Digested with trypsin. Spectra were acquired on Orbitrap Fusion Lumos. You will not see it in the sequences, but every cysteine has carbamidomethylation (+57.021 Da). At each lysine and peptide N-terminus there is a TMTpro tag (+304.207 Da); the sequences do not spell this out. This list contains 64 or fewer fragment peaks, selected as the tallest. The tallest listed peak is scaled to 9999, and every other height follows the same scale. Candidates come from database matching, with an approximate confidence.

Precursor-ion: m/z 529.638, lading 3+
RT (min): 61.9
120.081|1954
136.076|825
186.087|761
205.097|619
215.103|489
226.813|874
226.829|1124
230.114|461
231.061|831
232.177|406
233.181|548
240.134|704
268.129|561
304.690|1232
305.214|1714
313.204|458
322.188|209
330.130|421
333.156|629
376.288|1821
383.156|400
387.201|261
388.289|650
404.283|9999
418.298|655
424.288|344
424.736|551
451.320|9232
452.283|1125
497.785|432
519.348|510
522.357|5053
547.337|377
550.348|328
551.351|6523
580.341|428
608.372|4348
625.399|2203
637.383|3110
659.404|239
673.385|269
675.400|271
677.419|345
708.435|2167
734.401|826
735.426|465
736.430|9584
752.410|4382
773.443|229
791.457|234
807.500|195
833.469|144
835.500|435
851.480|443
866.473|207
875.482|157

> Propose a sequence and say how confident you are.
VFGQVDDAK 99%

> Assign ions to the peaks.
| m/z | ion |
|---|---|
| 451.32 | y(1) |
| 522.36 | y(2) |
| 637.38 | y(3) |
| 752.41 | y(4) |
| 851.48 | y(5) |
| 404.28 | b(1) |
| 551.35 | b(2) |
| 608.37 | b(3) |
| 736.43 | b(4) |
| 835.50 | b(5) |
| 734.40 | y(4)-18 |
| 833.47 | y(5)-18 |
| 376.29 | a(1) |
| 708.44 | a(4) |
| 807.50 | a(5) |
| 186.09 | GQ internal |
| 205.10 | FG internal |
| 215.10 | VD internal |
| 231.06 | DD internal |
| 330.13 | VDD internal |
| 333.16 | FGQ internal |
| 120.08 | immonium F |
| 305.21 | cleaved tag |